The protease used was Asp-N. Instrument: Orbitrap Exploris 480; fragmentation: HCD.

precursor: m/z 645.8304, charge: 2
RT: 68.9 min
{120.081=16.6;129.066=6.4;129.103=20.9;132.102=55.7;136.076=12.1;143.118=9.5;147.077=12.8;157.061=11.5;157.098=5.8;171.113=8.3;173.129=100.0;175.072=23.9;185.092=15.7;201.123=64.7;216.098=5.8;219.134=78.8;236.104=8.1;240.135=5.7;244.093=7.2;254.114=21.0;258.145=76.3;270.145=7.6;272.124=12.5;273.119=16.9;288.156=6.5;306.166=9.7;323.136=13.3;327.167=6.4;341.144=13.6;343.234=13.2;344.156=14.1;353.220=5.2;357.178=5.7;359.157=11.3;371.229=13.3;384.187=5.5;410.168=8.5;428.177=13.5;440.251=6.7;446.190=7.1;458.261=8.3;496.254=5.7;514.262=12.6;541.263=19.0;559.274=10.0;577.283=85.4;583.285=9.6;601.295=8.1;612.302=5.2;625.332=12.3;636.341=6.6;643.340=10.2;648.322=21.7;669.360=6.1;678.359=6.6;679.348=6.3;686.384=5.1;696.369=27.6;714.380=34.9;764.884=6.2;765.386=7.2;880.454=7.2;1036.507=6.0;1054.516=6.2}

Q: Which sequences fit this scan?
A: SLGLSGQAPSSSSL [confident]

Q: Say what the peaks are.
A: 173.129 -> a2 | 577.283 -> y6 | 219.134 -> y2 | 258.145 -> b3 | 201.123 -> b2 | 132.102 -> y1 | 714.380 -> b8 | 696.369 -> b8-18 | 175.072 -> int SS | 648.322 -> y7 | 254.114 -> int PSS-18 | 273.119 -> int SGQ | 185.092 -> int PS | 344.156 -> int SGQA | 371.229 -> b4 | 343.234 -> a4 | 147.077 -> int SS-28 | 272.124 -> int PSS | 625.332 -> b7-18 | 157.061 -> int SS-18 | 359.157 -> int PSSS | 643.340 -> b7 | 559.274 -> y6-18 | 306.166 -> y3 | 143.118 -> int LG-28 | 171.113 -> int LG | 458.261 -> b5 | 880.454 -> b10-18 | 446.190 -> int PSSSS | 440.251 -> b5-18 | 288.156 -> y3-18 | 1054.516 -> b12-18 | 157.098 -> int PS-28 | 240.135 -> b3-18 | 384.187 -> int QAPS | 353.220 -> b4-18 | 686.384 -> a8

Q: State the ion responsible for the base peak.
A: m/z 173.129 = a2; the first 2 residues (SL), charge 1+, minus CO.

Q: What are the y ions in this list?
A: y1, y2, y3, y6 and y7.

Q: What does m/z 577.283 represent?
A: The peak at m/z 577.283 is assigned to y6, which represents the last 6 residues (PSSSSL), charge 1+.